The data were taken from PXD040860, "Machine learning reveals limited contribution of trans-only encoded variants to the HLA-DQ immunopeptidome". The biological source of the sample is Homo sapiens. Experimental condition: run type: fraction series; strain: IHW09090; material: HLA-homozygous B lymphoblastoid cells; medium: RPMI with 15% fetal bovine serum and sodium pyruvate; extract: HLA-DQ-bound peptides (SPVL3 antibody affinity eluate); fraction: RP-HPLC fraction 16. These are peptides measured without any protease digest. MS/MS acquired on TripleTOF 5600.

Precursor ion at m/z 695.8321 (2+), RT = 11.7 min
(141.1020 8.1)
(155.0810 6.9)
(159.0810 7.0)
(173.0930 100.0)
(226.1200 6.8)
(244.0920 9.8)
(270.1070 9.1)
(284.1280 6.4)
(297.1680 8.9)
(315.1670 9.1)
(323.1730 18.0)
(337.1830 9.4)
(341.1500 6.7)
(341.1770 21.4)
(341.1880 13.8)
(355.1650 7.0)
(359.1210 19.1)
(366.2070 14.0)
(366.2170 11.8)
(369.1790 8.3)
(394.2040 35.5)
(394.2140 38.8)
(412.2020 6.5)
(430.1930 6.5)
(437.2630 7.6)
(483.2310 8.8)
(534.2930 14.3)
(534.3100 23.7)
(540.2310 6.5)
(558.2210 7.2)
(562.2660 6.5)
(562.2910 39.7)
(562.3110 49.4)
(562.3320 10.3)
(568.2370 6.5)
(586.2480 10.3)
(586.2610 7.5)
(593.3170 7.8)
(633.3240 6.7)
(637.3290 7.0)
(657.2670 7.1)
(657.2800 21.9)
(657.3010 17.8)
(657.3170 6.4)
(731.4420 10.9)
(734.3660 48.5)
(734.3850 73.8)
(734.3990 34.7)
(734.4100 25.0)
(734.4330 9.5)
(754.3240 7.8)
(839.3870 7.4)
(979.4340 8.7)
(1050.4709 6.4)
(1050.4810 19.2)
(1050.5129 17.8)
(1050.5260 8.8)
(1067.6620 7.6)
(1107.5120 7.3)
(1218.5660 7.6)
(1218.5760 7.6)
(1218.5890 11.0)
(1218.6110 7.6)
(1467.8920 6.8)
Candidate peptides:
1. DAGDVGAAPPGAAPAPG: 99%
Modified residues: none
Chemical formula: C59H91N17O22
Calculated monoisotopic mass: 1389.6525 Da
Share of listed intensity explained: 35%
Backbone bonds with an ion: 8 of 16
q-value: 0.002
Observed mass: 1389.650 Da
Stretches of unproven order: D1-G3, V5-A7, P10-A12, P14-A15, P16-G17
Peak identities:
(141.1020 8.1) [?]
(155.0810 6.9) [y2-18]
(159.0810 7.0) [?]
(173.0930 100.0) [y2]
(226.1200 6.8) [y3-18]
(244.0920 9.8) [b3]
(270.1070 9.1) [?]
(284.1280 6.4) [?]
(297.1680 8.9) [?]
(315.1670 9.1) [?]
(323.1730 18.0) [y4-18]
(337.1830 9.4) [?]
(341.1500 6.7) [?]
(341.1770 21.4) [y4]
(341.1880 13.8) [?]
(355.1650 7.0) [?]
(359.1210 19.1) [b4]
(366.2070 14.0) [?]
(366.2170 11.8) [?]
(369.1790 8.3) [?]
(394.2040 35.5) [?]
(394.2140 38.8) [?]
(412.2020 6.5) [?]
(430.1930 6.5) [?]
(437.2630 7.6) [?]
(483.2310 8.8) [?]
(534.2930 14.3) [?]
(534.3100 23.7) [?]
(540.2310 6.5) [?]
(558.2210 7.2) [?]
(562.2660 6.5) [?]
(562.2910 39.7) [?]
(562.3110 49.4) [?]
(562.3320 10.3) [?]
(568.2370 6.5) [b7-18]
(586.2480 10.3) [b7]
(586.2610 7.5) [?]
(593.3170 7.8) [?]
(633.3240 6.7) [?]
(637.3290 7.0) [y8]
(657.2670 7.1) [?]
(657.2800 21.9) [b8]
(657.3010 17.8) [?]
(657.3170 6.4) [?]
(731.4420 10.9) [?]
(734.3660 48.5) [?]
(734.3850 73.8) [y9]
(734.3990 34.7) [?]
(734.4100 25.0) [?]
(734.4330 9.5) [?]
(754.3240 7.8) [b9]
(839.3870 7.4) [?]
(979.4340 8.7) [b12]
(1050.4709 6.4) [?]
(1050.4810 19.2) [b13]
(1050.5129 17.8) [?]
(1050.5260 8.8) [?]
(1067.6620 7.6) [?]
(1107.5120 7.3) [?]
(1218.5660 7.6) [?]
(1218.5760 7.6) [b15]
(1218.5890 11.0) [?]
(1218.6110 7.6) [?]
(1467.8920 6.8) [?]